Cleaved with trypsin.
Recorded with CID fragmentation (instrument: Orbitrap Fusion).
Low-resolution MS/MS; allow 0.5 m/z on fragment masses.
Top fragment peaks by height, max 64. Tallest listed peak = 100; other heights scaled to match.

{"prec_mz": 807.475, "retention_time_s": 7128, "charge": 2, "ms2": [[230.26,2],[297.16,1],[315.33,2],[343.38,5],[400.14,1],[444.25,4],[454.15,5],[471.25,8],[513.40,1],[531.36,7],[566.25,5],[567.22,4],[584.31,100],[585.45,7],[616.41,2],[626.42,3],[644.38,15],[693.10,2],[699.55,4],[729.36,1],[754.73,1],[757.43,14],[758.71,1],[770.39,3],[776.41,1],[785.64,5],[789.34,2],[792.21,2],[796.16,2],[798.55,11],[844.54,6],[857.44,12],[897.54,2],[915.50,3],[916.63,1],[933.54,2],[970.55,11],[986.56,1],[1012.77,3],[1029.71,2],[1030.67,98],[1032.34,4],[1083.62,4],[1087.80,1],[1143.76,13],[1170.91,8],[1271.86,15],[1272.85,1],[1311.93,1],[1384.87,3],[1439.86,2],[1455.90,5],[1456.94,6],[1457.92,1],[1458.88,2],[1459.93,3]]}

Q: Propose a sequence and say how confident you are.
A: (tmt)-LTSLISADLPAQR, confident, 99%

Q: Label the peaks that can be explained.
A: y5+ 584.31, b8+ 1030.67, b4+ 644.38, y12+ 1271.86, b5+ 757.43, b9+ 1143.76, y8+ 857.44, parent-H2O++ 798.55, y9+ 970.55, y11+ 1170.91, y4+ 471.25, y5+ iso1 585.45, b3+ 531.36, b6+ 844.54, y4-NH3+ 454.15, b1+ 343.38, y5-H2O+ 566.25, b2+ 444.25, y10+ 1083.62, y6+ 699.55, b4-H2O+ 626.42, b7+ 915.50, y7+ 770.39, b8-H2O+ 1012.77, a1+ 315.33, a4+ 616.41, b12+ 1439.86, b7+ iso1 916.63, y12+ iso1 1272.85

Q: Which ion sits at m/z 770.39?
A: m/z 770.39 represents y7+, namely the last 7 residues (ADLPAQR), charge 1+.

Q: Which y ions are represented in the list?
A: y4, y5, y6, y7, y8, y9, y10, y11 and y12.

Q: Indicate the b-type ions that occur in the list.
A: b1, b2, b3, b4, b5, b6, b7, b8, b9 and b12.

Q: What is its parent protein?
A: CDK5 regulatory subunit-associated protein 3 (PAPYR_170, A0ABQ8UWW2), residues 135 to 147.